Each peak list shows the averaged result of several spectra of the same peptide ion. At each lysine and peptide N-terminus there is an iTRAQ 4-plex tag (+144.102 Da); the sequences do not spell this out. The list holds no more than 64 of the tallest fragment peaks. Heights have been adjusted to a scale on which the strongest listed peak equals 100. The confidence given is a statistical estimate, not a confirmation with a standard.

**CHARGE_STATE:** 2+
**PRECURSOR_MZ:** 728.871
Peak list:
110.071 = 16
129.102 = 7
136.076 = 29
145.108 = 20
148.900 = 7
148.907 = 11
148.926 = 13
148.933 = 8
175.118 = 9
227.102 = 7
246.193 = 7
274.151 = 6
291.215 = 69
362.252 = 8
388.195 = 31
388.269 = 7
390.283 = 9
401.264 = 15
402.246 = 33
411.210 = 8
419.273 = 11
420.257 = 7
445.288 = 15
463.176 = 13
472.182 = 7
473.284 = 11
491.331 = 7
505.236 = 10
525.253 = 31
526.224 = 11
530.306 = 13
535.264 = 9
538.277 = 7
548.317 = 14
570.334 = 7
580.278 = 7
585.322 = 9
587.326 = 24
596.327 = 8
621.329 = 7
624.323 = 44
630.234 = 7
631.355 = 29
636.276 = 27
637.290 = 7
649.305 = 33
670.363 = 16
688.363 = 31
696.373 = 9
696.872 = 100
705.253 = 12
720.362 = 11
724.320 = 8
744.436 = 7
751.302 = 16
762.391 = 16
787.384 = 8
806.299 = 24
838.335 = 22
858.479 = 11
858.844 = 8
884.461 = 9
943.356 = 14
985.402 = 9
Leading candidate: QDFNLM[+15.9949]EQK (0.99)
Elemental formula: C57[13C]6H101N15[15N]2O20S; Calculated monoisotopic mass: 1455.7272 Da; Intensity explained: 41%; Bonds covered: 7 of 8; Residues the ladder does not order: Q1-D2
Ions assigned: intact tag at 145.108, y1 at 291.215, b2 at 388.195, y2-H2O at 401.264, y2-NH3 at 402.246, y2 at 419.273, y3-H2O at 530.306, b3 at 535.264, y3 at 548.317, y4-CH4SO at 631.355, b4 at 649.305, prec-CH4SO++ at 696.872, prec-NH3++ at 720.362, y5-CH4SO at 744.436, b5 at 762.391, y6-CH4SO at 858.479

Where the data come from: Sampled organism(s): Plasmodium falciparum. Fragmented by HCD.